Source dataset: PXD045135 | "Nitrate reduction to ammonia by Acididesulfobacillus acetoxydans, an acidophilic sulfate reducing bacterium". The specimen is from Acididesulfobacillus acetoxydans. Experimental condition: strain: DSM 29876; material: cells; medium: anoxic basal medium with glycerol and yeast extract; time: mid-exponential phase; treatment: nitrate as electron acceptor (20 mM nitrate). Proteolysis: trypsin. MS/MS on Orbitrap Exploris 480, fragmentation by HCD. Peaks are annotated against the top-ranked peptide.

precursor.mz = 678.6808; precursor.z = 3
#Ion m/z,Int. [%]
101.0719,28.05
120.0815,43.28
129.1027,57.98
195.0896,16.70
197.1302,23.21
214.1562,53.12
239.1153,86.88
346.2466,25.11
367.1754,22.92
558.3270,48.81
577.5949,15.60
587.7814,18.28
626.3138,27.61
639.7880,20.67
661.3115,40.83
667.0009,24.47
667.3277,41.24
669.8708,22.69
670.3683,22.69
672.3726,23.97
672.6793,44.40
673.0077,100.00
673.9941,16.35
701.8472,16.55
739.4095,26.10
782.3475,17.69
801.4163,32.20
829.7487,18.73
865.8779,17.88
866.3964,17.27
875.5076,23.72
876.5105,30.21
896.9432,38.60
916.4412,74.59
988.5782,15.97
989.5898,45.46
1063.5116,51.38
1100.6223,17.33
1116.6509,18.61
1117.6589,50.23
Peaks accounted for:
346.2466  y3 +AKK
558.3270  y5 +PD
672.3726  y6 +N
801.4163  y7 +E
916.4412  y8 +D
1063.5116  y9 +F
896.9432  y16^2
129.1027  y1-H2O
587.7814  y10-NH3^2
626.3138  b6-NH3
739.4095  b7-NH3
101.0719  a1
214.1562  a2
672.6793  parent-H2O^3
673.0077  parent-NH3^3
120.0815  immonium F
Top candidate: QISKGEISQFDENPDAKK (probable)
Modified residues: none; Mass error: +6.9 ppm; Matched intensity: 52%; Bond coverage: 7 of 17; Protein match: Penicillin binding protein transpeptidase domain (DEACI_0057, A0A8S0Y1E3); Precursor neutral mass: 2033.021 Da